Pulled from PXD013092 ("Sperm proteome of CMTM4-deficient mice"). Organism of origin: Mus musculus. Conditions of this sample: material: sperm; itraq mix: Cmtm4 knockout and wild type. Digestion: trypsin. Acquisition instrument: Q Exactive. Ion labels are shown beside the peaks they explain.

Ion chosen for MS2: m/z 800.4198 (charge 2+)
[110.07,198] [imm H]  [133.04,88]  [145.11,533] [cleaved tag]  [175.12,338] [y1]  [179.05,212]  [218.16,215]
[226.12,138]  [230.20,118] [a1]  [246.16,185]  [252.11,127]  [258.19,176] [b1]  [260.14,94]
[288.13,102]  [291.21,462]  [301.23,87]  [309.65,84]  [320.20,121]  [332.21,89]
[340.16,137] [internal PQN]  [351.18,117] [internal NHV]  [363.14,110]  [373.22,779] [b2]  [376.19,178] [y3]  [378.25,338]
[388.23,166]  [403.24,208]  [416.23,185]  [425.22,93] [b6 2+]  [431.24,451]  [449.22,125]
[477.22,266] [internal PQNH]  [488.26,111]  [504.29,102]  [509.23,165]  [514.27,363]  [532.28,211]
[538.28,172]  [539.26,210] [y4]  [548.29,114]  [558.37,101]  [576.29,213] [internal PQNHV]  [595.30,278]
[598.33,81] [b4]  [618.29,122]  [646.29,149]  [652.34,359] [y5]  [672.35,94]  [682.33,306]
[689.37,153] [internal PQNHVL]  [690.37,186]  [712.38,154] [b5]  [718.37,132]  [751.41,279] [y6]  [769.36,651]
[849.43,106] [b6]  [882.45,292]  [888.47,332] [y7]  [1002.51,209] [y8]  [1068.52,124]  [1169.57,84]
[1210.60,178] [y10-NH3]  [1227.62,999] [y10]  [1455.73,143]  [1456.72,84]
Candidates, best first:
1) (+144.10)-LDPQNHVLYSNR (prob. 0.99)
Mods: an iTRAQ 4-plex tag on the N-terminus
Formula: C67[13C]3H110N21[15N]O21
Monoisotopic mass: 1598.8287 Da
Error: -2.3 ppm
Bond coverage: 9 of 11
Source protein: Stress-induced-phosphoprotein 1 (Stip1, Q60864)
Position in protein: 33-44
Protein's organism: Mus musculus
Neutral mass: 1598.825 Da
Stretches of unproven order: P3-Q4, S10-N11